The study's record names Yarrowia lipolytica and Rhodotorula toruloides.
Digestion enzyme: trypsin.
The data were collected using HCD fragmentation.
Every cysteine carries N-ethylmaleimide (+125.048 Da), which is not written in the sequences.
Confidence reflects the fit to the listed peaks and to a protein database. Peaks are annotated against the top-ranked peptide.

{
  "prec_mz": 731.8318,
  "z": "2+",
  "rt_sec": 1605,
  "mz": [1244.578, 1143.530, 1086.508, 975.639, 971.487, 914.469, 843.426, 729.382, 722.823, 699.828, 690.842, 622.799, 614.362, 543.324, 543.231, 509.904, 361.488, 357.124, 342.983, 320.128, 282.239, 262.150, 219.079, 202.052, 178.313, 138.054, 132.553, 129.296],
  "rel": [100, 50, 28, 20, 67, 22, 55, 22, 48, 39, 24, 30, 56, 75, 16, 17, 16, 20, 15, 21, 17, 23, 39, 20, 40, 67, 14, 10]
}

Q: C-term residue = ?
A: Arginine [R].

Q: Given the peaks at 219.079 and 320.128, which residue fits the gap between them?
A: The spacing of 101.049 matches threonine (T), whose residue mass is 101.048.

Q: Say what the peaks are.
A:
y2+ +SR 262.150
y5+ +PAL 543.324
y6+ +A 614.362
y7+ +D 729.382
y8+ +N 843.426
y9+ +A 914.469
y10+ +G 971.487
y11+ +D 1086.508
y12+ +G 1143.530
y13+ +T 1244.578
y13++ 622.799
b2+ +AM[+15.9949] 219.079
b3+ +T 320.128
parent-CH4SO++ 699.828
parent-H2O++ 722.823

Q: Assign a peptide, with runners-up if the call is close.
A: AM[+15.9949]TGDGANDAPALSR
Confidence: very strong